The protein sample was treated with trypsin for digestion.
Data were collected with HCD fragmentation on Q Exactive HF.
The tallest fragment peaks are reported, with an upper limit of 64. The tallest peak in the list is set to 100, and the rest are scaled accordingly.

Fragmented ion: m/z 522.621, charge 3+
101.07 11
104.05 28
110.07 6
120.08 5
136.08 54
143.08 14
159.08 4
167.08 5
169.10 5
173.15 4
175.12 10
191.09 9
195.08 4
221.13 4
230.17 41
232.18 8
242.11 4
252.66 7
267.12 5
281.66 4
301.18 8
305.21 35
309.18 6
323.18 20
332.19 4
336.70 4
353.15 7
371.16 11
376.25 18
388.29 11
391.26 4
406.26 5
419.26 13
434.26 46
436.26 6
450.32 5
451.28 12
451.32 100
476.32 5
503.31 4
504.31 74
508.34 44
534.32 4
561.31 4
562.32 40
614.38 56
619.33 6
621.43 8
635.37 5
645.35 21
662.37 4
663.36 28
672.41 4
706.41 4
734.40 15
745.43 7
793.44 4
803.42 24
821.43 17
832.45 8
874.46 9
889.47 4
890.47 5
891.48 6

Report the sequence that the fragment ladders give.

Precursor: m/z 522.621; charge: 3+; neutral mass: 1564.841 Da.

y-ion series, C-terminus onward, starting at 19.018 (water plus a proton):
y1 451.32: +432.30 = K(+304.21)
y2 614.38: +163.06 = Y
y3 745.43: +131.05 = M
y4 832.45: +87.02 = S
Step from the final y ion to the whole peptide (MH+): 733.40 = an unread stretch

b series (read from the N-terminus; start 1.007, a proton):
b1 434.26: +433.25 = E with the terminal +304.21
b2 562.32: +128.06 = Q
b3 663.36: +101.04 = T
b4 734.40: +71.04 = A
b5 821.43: +87.03 = S
Step from the final b ion to the whole peptide (MH+ - H2O): 726.41 = an unread stretch

[+304.2071]-EQTASMYK[+304.2071] matches; calculated mass 1564.842 Da.

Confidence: high, 99%
Fragment matches:
ion	m/z
Imm-Q	101.07
Imm-M	104.05
Imm-Y	136.08
int. AS	159.08
cleaved tag	305.21
a1	406.26
b1	434.26
y1	451.32
a2	534.32
b2	562.32
y2	614.38
a3	635.37
b3-H2O	645.35
b3	663.36
a4	706.41
b4	734.40
y3	745.43
a5	793.44
b5-H2O	803.42
b5	821.43
y4	832.45